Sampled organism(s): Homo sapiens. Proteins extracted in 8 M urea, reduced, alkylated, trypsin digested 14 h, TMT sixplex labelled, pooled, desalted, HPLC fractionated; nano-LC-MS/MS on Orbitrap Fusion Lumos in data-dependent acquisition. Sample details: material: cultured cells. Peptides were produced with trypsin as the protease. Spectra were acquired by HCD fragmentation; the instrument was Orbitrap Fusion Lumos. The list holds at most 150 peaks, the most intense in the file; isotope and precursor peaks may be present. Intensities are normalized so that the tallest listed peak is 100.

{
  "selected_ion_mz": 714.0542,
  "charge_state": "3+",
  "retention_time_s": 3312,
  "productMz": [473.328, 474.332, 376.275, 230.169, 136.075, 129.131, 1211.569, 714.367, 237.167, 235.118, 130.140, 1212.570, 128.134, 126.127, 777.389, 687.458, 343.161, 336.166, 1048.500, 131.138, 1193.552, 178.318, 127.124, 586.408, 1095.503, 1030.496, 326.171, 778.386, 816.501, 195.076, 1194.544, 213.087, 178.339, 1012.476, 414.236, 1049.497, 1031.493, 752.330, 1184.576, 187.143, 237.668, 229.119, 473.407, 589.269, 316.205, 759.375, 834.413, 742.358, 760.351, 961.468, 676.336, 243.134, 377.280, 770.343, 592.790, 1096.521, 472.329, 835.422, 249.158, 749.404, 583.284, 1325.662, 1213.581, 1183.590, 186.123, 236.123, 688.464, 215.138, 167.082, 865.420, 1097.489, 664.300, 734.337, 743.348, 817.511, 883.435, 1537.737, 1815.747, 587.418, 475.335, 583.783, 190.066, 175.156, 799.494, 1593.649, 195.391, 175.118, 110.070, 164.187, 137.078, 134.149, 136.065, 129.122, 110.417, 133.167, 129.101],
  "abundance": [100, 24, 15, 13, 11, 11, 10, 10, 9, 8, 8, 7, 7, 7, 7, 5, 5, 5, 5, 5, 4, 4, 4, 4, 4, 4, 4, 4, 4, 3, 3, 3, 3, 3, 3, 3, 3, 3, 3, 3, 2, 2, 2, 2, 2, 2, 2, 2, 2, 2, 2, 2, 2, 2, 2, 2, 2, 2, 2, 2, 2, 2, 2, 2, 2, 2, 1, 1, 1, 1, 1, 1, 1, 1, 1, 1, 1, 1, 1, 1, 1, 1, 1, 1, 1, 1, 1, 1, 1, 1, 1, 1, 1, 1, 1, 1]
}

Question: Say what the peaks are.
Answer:
376.28 → y1 +K[TMT6plex]
473.33 → y2 +P
237.17 → y2(2+)
586.41 → y3 +L
687.46 → y4 +T
816.50 → y5 +E
229.12 → b2 +LD
343.16 → b3 +N
676.34 → b6 +VPH
777.39 → b7 +T
961.47 → b9 +PS
1048.50 → b10 +S
1211.57 → b11 +Y
834.41 → b15(2+)
759.38 → b7-18
760.35 → b7-17
1030.50 → b10-18
1193.55 → b11-18
187.14 → TL-28 internal
215.14 → TL internal
235.12 → PH internal
243.13 → IE internal
336.17 → PHT internal
110.07 → imm H
136.08 → imm Y
230.17 → intact tag
126.13 → reporter
127.12 → reporter
128.13 → reporter
129.13 → reporter
130.14 → reporter
131.14 → reporter
137.08 → imm Y iso1
236.12 → PH internal iso1
237.67 → y2(2+) iso1
377.28 → y1 iso1
474.33 → y2 iso1
475.34 → y2 iso2
688.46 → y4 iso1
778.39 → b7 iso1
817.51 → y5 iso1
1031.49 → b10-18 iso1
1049.50 → b10 iso1
1194.54 → b11-18 iso1
1212.57 → b11 iso1
1213.58 → b11 iso2

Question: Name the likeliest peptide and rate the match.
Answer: LDNVPHTPSSYIETLPK[TMT6plex]
Reliability: 0.99
Lower-ranked matches: none found

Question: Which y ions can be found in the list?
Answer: y1, y2, y3, y4 and y5.

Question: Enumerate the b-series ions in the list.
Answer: b2, b3, b6, b7, b9, b10, b11 and b15.

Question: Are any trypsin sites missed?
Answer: Zero missed sites.

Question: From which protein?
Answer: Nucleosome assembly protein 1-like 4 (NAP1L4, Q99733), residues 45 to 61.